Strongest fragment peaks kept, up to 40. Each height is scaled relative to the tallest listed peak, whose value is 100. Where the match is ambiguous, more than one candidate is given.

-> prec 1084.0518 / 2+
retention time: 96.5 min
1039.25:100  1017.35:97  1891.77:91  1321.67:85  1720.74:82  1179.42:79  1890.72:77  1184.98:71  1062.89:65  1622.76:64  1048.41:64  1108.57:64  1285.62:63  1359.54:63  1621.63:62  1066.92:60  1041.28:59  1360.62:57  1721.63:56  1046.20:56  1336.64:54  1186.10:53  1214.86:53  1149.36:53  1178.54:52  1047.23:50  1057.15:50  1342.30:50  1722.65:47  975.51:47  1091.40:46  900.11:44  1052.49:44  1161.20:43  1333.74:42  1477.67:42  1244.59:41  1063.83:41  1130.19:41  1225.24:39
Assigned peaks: -
ID: none found
Precursor neutral mass: 2166.089 Da

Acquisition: The peptides result from digestion with trypsin. Precursor fragmentation: CID. Fragments were measured at unit resolution, so match them within 0.5 m/z.